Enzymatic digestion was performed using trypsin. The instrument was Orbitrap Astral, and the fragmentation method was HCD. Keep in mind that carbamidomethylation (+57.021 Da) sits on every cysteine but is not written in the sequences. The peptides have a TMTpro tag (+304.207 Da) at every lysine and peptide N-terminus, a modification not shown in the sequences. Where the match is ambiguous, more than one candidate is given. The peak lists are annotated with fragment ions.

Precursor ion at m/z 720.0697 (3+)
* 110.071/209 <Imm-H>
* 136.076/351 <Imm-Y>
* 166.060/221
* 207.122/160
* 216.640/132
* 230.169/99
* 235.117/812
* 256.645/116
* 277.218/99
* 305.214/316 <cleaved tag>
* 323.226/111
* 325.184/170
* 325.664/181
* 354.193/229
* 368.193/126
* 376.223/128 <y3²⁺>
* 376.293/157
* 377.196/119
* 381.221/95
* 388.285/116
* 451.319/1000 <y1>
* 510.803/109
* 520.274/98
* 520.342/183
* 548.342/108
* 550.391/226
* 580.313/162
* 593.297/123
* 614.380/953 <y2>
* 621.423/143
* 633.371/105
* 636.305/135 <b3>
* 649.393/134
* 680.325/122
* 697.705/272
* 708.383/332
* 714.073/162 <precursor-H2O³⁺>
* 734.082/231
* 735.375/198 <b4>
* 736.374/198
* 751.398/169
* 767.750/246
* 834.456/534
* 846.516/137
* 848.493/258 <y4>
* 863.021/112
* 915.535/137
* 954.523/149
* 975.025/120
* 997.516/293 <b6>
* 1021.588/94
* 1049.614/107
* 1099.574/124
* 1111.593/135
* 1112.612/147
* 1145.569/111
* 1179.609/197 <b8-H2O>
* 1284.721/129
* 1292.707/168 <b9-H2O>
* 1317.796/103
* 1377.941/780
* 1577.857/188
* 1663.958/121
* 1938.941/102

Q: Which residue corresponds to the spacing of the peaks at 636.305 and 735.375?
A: A gap of 99.070 fits valine (V), residue mass 99.068.

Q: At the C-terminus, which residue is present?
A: That is lysine (K).

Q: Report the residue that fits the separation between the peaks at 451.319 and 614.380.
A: That is a gap of 163.061, so it matches tyrosine (Y) (residue mass 163.063).

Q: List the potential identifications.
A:
1. CGNVVYISIPHYK (confident)

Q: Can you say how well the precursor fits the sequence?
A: Calculated m/z 720.0707 implies an error of -1.3 ppm.

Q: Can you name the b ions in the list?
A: b3, b4 and b6.

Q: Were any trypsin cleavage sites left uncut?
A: No site was missed.

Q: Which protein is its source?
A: La-related protein 7 (LARP7, Q4G0J3), residues 148 to 160.